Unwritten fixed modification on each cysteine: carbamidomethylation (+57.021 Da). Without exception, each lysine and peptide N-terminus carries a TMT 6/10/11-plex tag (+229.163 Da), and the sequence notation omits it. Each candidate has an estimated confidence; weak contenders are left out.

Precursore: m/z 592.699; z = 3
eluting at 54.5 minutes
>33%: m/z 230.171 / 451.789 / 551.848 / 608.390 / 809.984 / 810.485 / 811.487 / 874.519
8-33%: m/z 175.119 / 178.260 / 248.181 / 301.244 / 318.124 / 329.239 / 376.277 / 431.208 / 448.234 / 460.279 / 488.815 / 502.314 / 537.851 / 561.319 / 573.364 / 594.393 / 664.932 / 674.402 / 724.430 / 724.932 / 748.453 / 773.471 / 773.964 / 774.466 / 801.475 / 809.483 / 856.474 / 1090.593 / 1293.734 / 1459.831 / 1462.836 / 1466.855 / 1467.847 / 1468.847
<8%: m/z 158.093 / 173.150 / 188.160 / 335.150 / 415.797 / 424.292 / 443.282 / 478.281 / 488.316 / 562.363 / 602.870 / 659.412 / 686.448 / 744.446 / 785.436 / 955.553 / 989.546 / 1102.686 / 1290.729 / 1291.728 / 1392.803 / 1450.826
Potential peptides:
* VKTDTVIILCR (99%)
Formula: C73[13C]8H144N18[15N]2O21S
Calculated mass: 1775.0745 Da
Explained intensity: 49%
From protein: Calcyclin-binding protein (Cacybp, A0A8C2MRA1)
Residues: 146-156
Taxon: Cricetulus griseus
Observed mass: 1775.075 Da
Residues whose order the peaks leave open: none
Interpreted peaks: 175.119 = y1, 335.150 = y2, 448.234 = y3, 561.319 = y4, 674.402 = y5, 773.471 = y6, 874.519 = y7, 989.546 = y8, 1090.593 = y9, 724.430 = y10²⁺, 329.239 = b1, 451.789 = b4²⁺, 502.314 = b5²⁺, 1102.686 = b6, 551.848 = b6²⁺, 608.390 = b7²⁺, 664.932 = b8²⁺, 158.093 = y1-NH3, 318.124 = y2-NH3, 431.208 = y3-NH3, 301.244 = a1, 230.171 = intact tag, 724.932 = y10²⁺ M+1

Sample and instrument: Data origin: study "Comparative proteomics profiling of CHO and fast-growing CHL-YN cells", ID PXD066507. Taxonomy: Cricetulus griseus. Recorded for this sample: tmt channels: CHO-K1-IgG cells, CHL-YN-IgG cells, lung tissue (triplicates); fraction: 24. The protein sample was treated with trypsin for digestion. Instrument: Orbitrap Fusion Lumos, HCD.